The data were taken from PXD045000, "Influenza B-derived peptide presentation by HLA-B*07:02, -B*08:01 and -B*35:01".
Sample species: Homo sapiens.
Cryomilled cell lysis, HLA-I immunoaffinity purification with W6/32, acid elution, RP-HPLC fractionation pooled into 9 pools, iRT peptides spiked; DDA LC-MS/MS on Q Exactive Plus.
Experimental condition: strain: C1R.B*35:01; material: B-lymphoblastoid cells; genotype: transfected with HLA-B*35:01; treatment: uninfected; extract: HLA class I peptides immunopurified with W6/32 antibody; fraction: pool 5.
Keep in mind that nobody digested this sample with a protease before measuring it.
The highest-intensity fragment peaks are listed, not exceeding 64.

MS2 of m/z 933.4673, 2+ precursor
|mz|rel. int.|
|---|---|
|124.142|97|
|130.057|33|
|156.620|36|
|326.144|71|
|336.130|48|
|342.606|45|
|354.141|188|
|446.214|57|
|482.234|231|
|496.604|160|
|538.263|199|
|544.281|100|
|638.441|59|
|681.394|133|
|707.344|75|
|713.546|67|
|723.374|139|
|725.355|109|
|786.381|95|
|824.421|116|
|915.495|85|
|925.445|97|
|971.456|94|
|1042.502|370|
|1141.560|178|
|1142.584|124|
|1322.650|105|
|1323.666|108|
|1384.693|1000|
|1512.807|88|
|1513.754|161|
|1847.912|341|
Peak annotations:
544.281 y5
786.381 y8 +NGA
971.456 y10 +QG
1042.502 y11 +A
1141.560 y12 +V
1384.693 y15 +GSV
1512.807 y16 +K
354.141 b3 +[+42.0106]-SSH
482.234 b4 +K
725.355 b7 +GSV
824.421 b8 +V
1322.650 b14
336.130 b3-H2O
707.344 b7-H2O
326.144 a3
Sequences that fit:
1. [+42.0106]-SSHKGSVVAQGNGAPASNR (fairly confident, 90%)
Mods: acetylation on the N-terminus
Formula: C75H124N28O28
Calculated monoisotopic mass: 1864.9140 Da
Mass error: +3.2 ppm
Share of listed intensity explained: 60%
Cleavages seen: 7 of 18
Measured neutral mass: 1864.920 Da
Residues whose order the peaks leave open: S1-H3, G5-V7, Q10-G11, N12-A14, P15-R19